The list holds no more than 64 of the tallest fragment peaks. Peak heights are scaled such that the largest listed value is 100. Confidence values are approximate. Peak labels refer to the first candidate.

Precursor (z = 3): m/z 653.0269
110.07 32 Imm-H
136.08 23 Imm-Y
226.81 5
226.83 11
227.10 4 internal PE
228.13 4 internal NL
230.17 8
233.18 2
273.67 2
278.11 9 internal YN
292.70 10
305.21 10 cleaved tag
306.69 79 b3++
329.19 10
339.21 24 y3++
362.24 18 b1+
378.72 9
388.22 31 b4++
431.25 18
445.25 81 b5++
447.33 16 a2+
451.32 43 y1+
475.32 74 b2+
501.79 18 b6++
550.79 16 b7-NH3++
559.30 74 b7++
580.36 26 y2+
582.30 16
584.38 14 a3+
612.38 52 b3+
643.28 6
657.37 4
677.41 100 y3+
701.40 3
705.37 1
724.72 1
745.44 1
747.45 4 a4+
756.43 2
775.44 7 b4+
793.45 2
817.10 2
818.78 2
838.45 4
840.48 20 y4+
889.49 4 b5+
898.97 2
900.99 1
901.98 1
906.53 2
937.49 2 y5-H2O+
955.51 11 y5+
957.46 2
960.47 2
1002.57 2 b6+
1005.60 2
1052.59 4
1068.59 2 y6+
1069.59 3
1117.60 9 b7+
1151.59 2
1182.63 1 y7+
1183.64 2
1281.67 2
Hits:
1. (tmtpro)-GIHYNLDYPEK(tmtpro) - 0.99
Formula: C78[13C]14H139N17[15N]4O25
Theoretical neutral mass: 1956.0602 Da
Error: -0.7 ppm
Intensity explained: 85%
Bonds covered: 10 of 10
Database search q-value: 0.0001
Protein: L-aspartate oxidase (nadB, Q6MIM7)
Location: 513-523
Order taken from the database: none

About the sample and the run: Organism(s): Bdellovibrio bacteriovorus HD100. Experimental condition: strain: HD100 and K-12 MG1655; material: cell pellet; genotype: wild type; medium: Ca/HEPES buffer. Protease for the digest: trypsin. Note that the instrument was Orbitrap Fusion Lumos.